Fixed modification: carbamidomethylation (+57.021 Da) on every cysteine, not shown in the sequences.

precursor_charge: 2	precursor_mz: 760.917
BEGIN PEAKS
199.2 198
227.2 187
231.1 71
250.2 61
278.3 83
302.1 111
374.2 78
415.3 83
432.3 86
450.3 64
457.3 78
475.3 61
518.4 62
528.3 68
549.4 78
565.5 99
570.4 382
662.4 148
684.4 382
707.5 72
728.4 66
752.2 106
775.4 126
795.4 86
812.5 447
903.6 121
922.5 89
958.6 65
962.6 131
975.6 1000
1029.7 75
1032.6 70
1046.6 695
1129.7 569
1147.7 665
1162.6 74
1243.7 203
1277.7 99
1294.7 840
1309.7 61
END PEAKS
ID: LIFTAYQNPNLAR
Match probability: 0.99
PTMs: none; Molecular formula: C70H109N19O19; Matched intensity: 79%; Bonds covered: 8 of 12; Observed mass: 1519.819 Da; Stretches of unproven order: P9-N10, L11-R13
Fragment assignments: 570.4: y5 | 684.4: y6 | 812.5: y7 | 975.6: y8 | 1046.6: y9 | 1147.7: y10 | 1294.7: y11 | 227.2: b2 | 374.2: b3 | 475.3: b4 | 1162.6: b10 | 795.4: y7-NH3 | 958.6: y8-NH3 | 1029.7: y9-NH3 | 1129.7: y10-H2O | 565.5: y10-H2O²⁺ | 1277.7: y11-NH3 | 457.3: b4-H2O | 528.3: b5-H2O | 199.2: a2 | 518.4: a5 | 752.2: precursor-H2O²⁺

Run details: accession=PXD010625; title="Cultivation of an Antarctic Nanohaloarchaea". Experimental condition: run type: fraction series; organism: Candidatus Nanohaloarchaeum antarcticus with Halorubrum lacusprofundi (enrichment co-culture); material: cells (whole cell protein extract); extract: SDS-PAGE gel slice, in-gel trypsin digest; fraction: gel slice below 52 kDa. Digestion: trypsin. Analysis was carried out on Orbitrap Fusion Lumos. Fragments were measured at unit resolution, so match them within 0.5 m/z.